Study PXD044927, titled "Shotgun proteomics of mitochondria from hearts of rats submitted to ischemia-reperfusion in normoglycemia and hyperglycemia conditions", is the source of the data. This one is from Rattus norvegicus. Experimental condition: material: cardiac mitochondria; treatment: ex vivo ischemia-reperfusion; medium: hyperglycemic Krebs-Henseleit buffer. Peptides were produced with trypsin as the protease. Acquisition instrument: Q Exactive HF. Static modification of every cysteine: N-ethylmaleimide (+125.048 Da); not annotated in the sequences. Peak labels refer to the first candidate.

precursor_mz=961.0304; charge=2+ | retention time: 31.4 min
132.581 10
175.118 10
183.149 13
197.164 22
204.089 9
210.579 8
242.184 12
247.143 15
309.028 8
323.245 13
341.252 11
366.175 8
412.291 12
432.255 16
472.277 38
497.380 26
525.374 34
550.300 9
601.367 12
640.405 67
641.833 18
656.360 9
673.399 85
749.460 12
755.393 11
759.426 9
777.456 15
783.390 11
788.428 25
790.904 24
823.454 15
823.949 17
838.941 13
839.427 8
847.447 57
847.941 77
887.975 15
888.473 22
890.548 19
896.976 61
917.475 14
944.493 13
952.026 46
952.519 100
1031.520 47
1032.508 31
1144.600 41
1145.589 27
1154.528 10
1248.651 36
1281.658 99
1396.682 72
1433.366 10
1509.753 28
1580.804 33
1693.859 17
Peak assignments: 323.245 b3-H2O; 341.252 b3; 366.175 internal IDH; 412.291 b4; 432.255 y3; 497.380 a5; 525.374 b5; 640.405 b6; 656.360 y5-NH3; 673.399 y5; 755.393 y12^2+; 777.456 b7; 788.428 y6; 790.904 y13^2+; 823.454 b14^2+; 823.949 b14^2+ M+1; 838.941 y14-NH3^2+; 847.447 y14^2+; 847.941 y14^2+ M+1; 887.975 b15^2+; 888.473 y15-NH3^2+; 890.548 b8; 896.976 y15^2+; 917.475 y7; 952.026 precursor-H2O^2+; 952.519 precursor-NH3^2+; 1031.520 y8; 1144.600 y9; 1248.651 b11; 1281.658 y10; 1396.682 y11; 1509.753 y12; 1580.804 y13; 1693.859 y14
Possible sequences:
1) KVLAIDHLNEDQLREK	confident
Calculated monoisotopic mass: 1920.0429 Da
Error: +1.8 ppm
Protein's organism: Rattus norvegicus